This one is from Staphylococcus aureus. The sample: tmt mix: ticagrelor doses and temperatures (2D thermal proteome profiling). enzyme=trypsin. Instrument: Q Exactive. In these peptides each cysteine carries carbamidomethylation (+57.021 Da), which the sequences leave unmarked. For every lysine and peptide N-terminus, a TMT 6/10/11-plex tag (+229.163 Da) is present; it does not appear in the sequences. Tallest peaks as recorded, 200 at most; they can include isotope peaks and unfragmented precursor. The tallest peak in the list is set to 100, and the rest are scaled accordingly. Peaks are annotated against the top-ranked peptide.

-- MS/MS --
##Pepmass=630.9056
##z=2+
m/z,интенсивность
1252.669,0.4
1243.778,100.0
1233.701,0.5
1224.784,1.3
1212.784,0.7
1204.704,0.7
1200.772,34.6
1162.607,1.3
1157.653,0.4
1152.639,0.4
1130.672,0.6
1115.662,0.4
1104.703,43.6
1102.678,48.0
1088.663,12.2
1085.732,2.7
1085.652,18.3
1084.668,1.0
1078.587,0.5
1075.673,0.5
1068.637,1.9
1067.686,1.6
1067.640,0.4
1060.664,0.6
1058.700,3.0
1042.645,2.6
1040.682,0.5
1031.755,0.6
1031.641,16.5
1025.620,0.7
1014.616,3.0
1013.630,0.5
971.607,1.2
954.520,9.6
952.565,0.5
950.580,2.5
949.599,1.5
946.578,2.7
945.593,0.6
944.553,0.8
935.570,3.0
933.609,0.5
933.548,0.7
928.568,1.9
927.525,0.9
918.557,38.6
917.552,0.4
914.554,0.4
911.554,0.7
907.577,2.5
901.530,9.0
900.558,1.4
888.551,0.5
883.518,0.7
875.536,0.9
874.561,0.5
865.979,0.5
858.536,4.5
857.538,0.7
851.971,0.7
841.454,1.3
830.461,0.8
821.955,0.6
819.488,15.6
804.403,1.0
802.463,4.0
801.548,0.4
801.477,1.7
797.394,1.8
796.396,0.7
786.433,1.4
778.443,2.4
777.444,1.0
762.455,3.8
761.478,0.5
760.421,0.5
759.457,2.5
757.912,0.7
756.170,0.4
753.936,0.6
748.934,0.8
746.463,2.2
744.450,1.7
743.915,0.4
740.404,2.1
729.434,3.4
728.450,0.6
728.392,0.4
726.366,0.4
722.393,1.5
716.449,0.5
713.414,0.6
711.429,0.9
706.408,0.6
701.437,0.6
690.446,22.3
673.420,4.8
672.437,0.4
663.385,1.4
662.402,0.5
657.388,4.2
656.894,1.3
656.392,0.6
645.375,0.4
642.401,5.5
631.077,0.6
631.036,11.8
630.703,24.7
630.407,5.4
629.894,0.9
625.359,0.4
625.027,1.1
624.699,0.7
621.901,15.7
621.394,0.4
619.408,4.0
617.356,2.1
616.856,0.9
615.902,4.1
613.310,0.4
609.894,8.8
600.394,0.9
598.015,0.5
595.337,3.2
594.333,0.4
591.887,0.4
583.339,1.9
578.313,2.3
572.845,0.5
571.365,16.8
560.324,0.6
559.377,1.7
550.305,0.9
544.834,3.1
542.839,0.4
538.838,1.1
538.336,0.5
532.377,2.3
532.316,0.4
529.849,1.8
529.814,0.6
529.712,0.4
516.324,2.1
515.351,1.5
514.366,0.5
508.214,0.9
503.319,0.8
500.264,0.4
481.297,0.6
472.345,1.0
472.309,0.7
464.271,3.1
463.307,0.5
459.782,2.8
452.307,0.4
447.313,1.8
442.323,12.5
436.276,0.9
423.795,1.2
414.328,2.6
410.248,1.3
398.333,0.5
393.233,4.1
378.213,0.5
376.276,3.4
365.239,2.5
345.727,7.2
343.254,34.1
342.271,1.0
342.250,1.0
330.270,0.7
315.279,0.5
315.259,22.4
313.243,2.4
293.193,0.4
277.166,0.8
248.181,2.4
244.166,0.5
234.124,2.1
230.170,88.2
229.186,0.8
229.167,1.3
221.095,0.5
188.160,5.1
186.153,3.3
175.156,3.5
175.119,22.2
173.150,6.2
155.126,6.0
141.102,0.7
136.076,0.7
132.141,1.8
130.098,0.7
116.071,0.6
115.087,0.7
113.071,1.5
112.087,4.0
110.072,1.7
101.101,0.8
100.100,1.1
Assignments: 112.09 [Imm-R-NH3], 175.12 [y1], 230.17 [whole tag], 315.26 [a1], 343.25 [b1], 345.73 [y4²⁺], 410.25 [y5²⁺], 414.33 [a2], 442.32 [b2], 459.78 [y6²⁺], 514.37 [y2-H2O], 515.35 [y2-NH3], 532.38 [y2], 571.37 [b3], 619.41 [y3], 621.90 [prec-H2O²⁺], 642.40 [b4], 645.38 [int EASK], 672.44 [y4-H2O], 673.42 [y4-NH3], 690.45 [y4], 701.44 [a5], 711.43 [b5-H2O], 729.43 [b5], 801.48 [y5-H2O], 802.46 [y5-NH3], 819.49 [y5], 901.53 [y6-NH3], 918.56 [y6]
Best match: IVEASKR, confident, 99%
Chemical formula: C50[13C]8H103N13[15N]2O15
Monoisotopic mass: 1259.7967 Da
Explained intensity: 39%
Cleavages seen: 6 of 6
Source protein: Glucose-6-phosphate isomerase (pgi, P64194)
Organism: Staphylococcus aureus
Residues the ladder does not order: none